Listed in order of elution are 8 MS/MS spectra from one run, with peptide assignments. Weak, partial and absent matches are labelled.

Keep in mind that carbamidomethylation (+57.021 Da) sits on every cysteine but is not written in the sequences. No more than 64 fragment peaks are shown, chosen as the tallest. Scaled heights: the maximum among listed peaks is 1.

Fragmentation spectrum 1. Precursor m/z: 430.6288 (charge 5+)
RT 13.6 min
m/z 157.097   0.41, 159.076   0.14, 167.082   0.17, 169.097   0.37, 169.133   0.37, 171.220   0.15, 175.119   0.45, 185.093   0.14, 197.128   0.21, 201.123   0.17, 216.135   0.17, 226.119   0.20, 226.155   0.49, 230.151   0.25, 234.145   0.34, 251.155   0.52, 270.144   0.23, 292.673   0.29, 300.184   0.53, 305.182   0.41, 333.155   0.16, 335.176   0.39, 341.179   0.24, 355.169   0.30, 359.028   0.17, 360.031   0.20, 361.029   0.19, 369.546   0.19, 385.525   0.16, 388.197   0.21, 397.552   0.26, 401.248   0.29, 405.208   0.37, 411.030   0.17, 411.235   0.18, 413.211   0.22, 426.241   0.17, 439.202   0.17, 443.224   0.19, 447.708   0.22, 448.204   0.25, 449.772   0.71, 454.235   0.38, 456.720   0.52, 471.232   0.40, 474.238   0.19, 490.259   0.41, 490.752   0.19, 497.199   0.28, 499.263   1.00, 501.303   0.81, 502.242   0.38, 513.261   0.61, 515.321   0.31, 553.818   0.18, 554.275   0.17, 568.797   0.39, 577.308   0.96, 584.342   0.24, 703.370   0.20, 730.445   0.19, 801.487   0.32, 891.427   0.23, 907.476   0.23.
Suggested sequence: QRADS[+79.9663]RESLKPATKPVASK [55%] / QRADSRES[+79.9663]LKPATKPVASK [40%]
The peaks do not settle the modification site.
Species: Mus musculus; Measured neutral mass: 2148.108 Da
Identified fragments for the leading candidate: 216.135 [y2-18] | 234.145 [y2] | 251.155 [y5(2+)] | 270.144 [internal-PAT] | 300.184 [y9(3+)] | 305.182 [y3] | 401.248 [y8(2+)] | 411.030 [p-98(5+)] | 449.772 [y9(2+)] | 456.720 [b8-98(2+)] | 471.232 [b4] | 497.199 [b8-17(2+)] | 501.303 [y5] | 513.261 [b9-98(2+)] | 577.308 [b10-98(2+)] | 730.445 [y7] | 801.487 [y8]

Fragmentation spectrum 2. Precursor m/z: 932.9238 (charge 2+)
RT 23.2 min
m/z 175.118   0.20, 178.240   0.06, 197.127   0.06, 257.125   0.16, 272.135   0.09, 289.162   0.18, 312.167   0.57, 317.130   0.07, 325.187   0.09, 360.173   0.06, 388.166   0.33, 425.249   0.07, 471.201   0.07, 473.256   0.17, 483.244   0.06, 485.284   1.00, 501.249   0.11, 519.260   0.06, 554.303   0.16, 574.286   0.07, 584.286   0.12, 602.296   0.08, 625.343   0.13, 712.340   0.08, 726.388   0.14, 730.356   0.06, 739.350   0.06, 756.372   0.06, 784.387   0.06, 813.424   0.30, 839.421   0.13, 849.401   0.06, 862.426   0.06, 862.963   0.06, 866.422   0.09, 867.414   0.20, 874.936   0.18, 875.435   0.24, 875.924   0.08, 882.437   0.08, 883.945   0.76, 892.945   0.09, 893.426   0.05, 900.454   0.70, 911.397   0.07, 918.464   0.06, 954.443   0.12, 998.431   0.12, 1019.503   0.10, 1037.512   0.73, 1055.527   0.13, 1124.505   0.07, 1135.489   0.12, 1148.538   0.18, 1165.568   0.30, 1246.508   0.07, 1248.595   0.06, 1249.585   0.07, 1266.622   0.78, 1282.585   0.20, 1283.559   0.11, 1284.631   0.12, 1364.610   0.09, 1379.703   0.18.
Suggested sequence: AGAGMITQHSSTAS[+79.9663]PVNR [99%]
Species: Mus musculus; Measured neutral mass: 1863.833 Da; Order taken from the database: A1-G4, S11-S14, P15-V16
Identified fragments: 175.118 [y1] | 197.127 [internal-PV] | 257.125 [b4] | 272.135 [y2-17] | 289.162 [y2] | 317.130 [internal-GAGM] | 360.173 [a5] | 388.166 [b5] | 473.256 [a6] | 483.244 [b6-18] | 485.284 [y4] | 501.249 [b6] | 519.260 [y10-98(2+)] | 554.303 [y5-98] | 584.286 [b7-18] | 602.296 [b7] | 625.343 [y6-98] | 712.340 [b8-18] | 726.388 [y7-98] | 730.356 [b8] | 739.350 [y13(2+)] | 784.387 [y15-98(2+)] | 813.424 [y8-98] | 839.421 [a9] | 849.401 [b9-18] | 867.414 [b9] | 900.454 [y9-98] | 911.397 [y8] | 954.443 [b10] | 998.431 [y9] | 1037.512 [y10-98] | 1135.489 [y10] | 1165.568 [y11-98] | 1266.622 [y12-98] | 1282.585 [b14-98] | 1379.703 [y13-98]

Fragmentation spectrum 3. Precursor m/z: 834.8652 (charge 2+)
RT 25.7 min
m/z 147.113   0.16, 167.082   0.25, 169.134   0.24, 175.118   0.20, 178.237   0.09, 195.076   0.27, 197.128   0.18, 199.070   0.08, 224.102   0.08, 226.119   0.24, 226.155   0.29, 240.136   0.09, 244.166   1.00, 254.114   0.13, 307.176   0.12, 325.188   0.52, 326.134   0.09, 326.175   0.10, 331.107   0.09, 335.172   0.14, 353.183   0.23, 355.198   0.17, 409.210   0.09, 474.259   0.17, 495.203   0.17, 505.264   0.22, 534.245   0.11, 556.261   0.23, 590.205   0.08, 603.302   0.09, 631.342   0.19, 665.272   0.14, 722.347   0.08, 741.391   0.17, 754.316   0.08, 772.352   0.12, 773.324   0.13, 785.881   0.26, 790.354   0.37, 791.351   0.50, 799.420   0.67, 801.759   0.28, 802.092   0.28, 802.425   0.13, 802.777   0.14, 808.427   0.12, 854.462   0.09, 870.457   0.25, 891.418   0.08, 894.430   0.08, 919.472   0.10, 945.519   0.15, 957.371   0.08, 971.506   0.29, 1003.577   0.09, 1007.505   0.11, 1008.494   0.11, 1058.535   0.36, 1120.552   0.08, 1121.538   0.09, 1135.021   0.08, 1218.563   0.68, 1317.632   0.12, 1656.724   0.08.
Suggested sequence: SS[+79.9663]PVCSTAPVETEPK [70%] / S[+79.9663]SPVCSTAPVETEPK [30%]
The peaks do not settle the modification site.
Species: Mus musculus; Measured neutral mass: 1667.716 Da
Identified fragments for the leading candidate: 147.113 [y1] | 169.134 [internal-PV-28] | 197.128 [internal-PV] | 226.155 [y2-18] | 244.166 [y2] | 254.114 [b3-98] | 353.183 [b4-98] | 355.198 [y3-18] | 474.259 [y4] | 556.261 [internal-PVETE] | 603.302 [y5] | 785.881 [p-98(2+)] | 791.351 [y14(2+)] | 799.420 [y7] | 870.457 [y8] | 971.506 [y9] | 1058.535 [y10] | 1218.563 [y11] | 1317.632 [y12]

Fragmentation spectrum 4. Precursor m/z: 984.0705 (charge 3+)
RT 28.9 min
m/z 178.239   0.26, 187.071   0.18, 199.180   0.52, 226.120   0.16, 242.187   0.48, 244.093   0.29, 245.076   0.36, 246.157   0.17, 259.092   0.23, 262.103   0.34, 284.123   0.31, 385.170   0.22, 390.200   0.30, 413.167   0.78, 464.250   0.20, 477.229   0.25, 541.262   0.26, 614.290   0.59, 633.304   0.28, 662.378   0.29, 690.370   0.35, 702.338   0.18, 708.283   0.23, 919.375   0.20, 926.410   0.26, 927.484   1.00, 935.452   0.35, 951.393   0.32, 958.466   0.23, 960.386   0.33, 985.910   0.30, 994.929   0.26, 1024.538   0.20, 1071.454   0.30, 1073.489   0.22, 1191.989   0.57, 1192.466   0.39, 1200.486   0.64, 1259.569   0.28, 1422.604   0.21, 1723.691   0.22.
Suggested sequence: LLKPGEEPS[+79.9663]EY[+79.9663]TDEEDTKDHSKQD [40%] / LLKPGEEPS[+79.9663]EYT[+79.9663]DEEDTKDHSKQD [35%] / LLKPGEEPSEY[+79.9663]T[+79.9663]DEEDTKDHSKQD [15%]
The peaks do not settle the modification site.
Species: Mus musculus; Measured neutral mass: 2949.190 Da
Identified fragments for the leading candidate: 199.180 [a2] | 244.093 [y2-18] | 245.076 [y2-17] | 262.103 [y2] | 284.123 [internal-PGE] | 390.200 [y3] | 413.167 [internal-PGEE] | 477.229 [y4] | 614.290 [y5] | 958.466 [y8] | 1073.489 [y9]

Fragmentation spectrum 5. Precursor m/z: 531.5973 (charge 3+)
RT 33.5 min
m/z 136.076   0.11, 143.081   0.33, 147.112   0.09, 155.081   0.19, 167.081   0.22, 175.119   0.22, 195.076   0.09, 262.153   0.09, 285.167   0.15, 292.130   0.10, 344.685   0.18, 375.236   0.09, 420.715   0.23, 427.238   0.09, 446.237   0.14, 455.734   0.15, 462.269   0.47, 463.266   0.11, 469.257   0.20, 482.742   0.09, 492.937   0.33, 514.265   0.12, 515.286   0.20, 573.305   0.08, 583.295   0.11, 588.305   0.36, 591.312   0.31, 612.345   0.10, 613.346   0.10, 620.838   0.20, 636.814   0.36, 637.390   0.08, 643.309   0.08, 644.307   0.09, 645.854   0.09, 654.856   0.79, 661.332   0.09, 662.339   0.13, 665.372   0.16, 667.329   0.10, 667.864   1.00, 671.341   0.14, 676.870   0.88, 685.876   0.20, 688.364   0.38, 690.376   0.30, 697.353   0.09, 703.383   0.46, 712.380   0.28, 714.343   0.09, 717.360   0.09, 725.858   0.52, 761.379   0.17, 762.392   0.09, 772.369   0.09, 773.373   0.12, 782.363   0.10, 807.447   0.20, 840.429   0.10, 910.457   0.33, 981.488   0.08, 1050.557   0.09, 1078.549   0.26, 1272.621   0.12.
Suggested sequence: AAGARPLT[+79.9663]SPESLSR [50%] / AAGARPLTS[+79.9663]PESLSR [50%]
The peaks do not settle the modification site.
Species: Mus musculus; Measured neutral mass: 1591.770 Da
Identified fragments for the leading candidate: 143.081 [b2] | 175.119 [y1] | 262.153 [y2] | 285.167 [internal-GAR] | 344.685 [y6(2+)] | 375.236 [y3] | 427.238 [b5] | 462.269 [y4] | 573.305 [y5-18] | 591.312 [y5] | 637.390 [b7] | 671.341 [y6-17] | 676.870 [y13-98(2+)] | 688.364 [y6] | 697.353 [y12(2+)] | 712.380 [y14-98(2+)] | 725.858 [y13(2+)] | 761.379 [y14(2+)] | 807.447 [b9-98]

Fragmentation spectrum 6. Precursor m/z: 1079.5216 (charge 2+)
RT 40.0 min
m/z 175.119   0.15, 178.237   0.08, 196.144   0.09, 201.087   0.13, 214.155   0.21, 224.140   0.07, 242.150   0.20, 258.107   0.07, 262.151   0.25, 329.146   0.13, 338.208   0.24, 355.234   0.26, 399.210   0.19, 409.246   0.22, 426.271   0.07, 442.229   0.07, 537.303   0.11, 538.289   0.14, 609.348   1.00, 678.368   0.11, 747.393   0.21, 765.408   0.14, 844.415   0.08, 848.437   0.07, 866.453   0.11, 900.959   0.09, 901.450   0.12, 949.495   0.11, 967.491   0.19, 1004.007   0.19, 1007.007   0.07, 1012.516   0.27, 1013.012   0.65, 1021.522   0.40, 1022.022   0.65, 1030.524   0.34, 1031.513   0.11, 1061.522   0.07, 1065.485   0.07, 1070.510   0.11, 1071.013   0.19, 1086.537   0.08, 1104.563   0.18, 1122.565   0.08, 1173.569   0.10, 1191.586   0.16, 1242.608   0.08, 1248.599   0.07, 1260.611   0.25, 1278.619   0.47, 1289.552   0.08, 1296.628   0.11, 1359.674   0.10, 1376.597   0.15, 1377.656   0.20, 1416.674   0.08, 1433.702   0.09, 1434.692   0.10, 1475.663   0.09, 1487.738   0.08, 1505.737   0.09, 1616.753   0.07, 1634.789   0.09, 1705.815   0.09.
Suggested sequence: QLLAEQVSSHTTSS[+79.9663]PLHSR [98%]
Species: Mus musculus; Measured neutral mass: 2157.029 Da; Order taken from the database: Q1-L2, E5-Q6, S8-S14, P15-L16
Identified fragments: 175.119 [y1] | 201.087 [internal-AE] | 214.155 [a2] | 224.140 [b2-18] | 242.150 [b2] | 258.107 [internal-EQ] | 262.151 [y2] | 329.146 [internal-AEQ] | 338.208 [b3-17] | 355.234 [b3] | 399.210 [y3] | 409.246 [b4-17] | 426.271 [b4] | 442.229 [internal-LAEQ] | 537.303 [b5-18] | 538.289 [b5-17] | 609.348 [y5] | 678.368 [y6-98] | 765.408 [b7-17] | 866.453 [y8-98] | 967.491 [y9-98] | 1030.524 [p-98(2+)] | 1070.510 [p-18(2+)] | 1071.013 [p-17(2+)] | 1104.563 [y10-98] | 1191.586 [y11-98] | 1376.597 [y12] | 1475.663 [y13] | 1505.737 [y14-98] | 1634.789 [y15-98] | 1705.815 [y16-98]

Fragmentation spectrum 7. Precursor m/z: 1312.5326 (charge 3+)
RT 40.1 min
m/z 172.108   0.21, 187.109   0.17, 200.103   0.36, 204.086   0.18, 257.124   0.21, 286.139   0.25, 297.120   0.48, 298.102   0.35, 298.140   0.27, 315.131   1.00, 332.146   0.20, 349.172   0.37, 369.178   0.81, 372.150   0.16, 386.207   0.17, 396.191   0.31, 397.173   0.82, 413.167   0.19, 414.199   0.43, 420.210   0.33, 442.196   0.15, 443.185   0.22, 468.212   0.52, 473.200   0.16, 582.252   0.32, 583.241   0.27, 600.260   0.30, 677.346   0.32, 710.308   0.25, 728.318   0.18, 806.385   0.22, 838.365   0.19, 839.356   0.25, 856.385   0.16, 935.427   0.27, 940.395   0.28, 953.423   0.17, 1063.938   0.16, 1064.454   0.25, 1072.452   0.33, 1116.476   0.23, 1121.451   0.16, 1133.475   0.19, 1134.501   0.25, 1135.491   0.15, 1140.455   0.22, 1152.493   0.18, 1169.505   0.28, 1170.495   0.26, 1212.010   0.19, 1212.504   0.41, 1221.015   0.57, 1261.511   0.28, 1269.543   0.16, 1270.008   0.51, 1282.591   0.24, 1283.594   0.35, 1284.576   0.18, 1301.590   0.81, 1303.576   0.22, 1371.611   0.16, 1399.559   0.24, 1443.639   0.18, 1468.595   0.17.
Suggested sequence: QADVADQQTTELPAENGETENQS[+79.9663]PAS[+79.9663]EEEKEAKSD [85%]
Species: Mus musculus; Measured neutral mass: 3934.576 Da; Order taken from the database: Q1-A2, A5-D6, T9-S23, P24-S26, K30-E31, K33-D35
Identified fragments: 172.108 [a2] | 200.103 [b2] | 257.124 [internal-QQ] | 286.139 [internal-ADV] | 297.120 [b3-18] | 298.102 [b3-17] | 298.140 [internal-PAE] | 315.131 [b3] | 332.146 [y3-17] | 349.172 [y3] | 372.150 [internal-DQQ] | 396.191 [b4-18] | 397.173 [b4-17] | 414.199 [b4] | 420.210 [y4] | 443.185 [internal-ADQQ] | 468.212 [y8(2+)] | 473.200 [internal-DQQT] | 582.252 [b6-18] | 583.241 [b6-17] | 600.260 [b6] | 677.346 [y6] | 710.308 [b7-18] | 728.318 [b7] | 806.385 [y7] | 838.365 [b8-18] | 839.356 [b8-17] | 856.385 [b8] | 935.427 [y8] | 940.395 [b9-17] | 1063.938 [y19-98(2+)] | 1064.454 [y9] | 1133.475 [y10-98] | 1169.505 [b11-18] | 1170.495 [b11-17] | 1282.591 [b12-18] | 1283.594 [b12-17] | 1301.590 [y12-98] | 1399.559 [y12] | 1468.595 [y13-98]

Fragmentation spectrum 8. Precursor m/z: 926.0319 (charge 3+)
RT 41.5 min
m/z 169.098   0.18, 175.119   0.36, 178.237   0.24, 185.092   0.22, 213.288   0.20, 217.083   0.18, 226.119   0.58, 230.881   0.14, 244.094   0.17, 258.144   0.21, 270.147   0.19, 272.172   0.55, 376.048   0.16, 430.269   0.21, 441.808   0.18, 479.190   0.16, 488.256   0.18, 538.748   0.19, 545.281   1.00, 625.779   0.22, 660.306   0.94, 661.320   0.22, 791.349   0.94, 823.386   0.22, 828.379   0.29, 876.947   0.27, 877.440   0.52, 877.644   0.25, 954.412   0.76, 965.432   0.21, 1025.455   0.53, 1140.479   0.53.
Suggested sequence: LSS[+79.9663]AVEAQSSTES[+79.9663]AQDAYMDGQGQR [15%] / LSSAVEAQS[+79.9663]STES[+79.9663]AQDAYMDGQGQR [10%] / LSSAVEAQSS[+79.9663]TES[+79.9663]AQDAYMDGQGQR [10%] / LSS[+79.9663]AVEAQS[+79.9663]STESAQDAYMDGQGQR [5%]
The peaks do not settle the modification site.
Measured neutral mass: 2775.074 Da
Identified fragments for the leading candidate: 175.119 [y1] | 244.094 [internal-QD] | 270.147 [b3-98] | 488.256 [y4] | 545.281 [y5] | 660.306 [y6] | 791.349 [y7] | 954.412 [y8] | 1025.455 [y9] | 1140.479 [y10]

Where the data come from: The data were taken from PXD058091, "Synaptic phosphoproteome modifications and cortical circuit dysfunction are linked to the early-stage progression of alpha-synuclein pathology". The specimen is from Mus musculus. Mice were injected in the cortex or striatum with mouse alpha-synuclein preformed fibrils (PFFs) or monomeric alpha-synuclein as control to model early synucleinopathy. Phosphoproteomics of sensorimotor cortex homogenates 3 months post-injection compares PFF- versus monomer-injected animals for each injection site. Recorded for this sample: strain: C57; material: sensorimotor cortex homogenate; treatment: monomeric alpha-synuclein (control); time: 3 months post-injection; extract: phosphopeptide enrichment (PolyMAC). Peptides were produced with trypsin as the protease. Instrument: Orbitrap Fusion Lumos; fragmentation: HCD.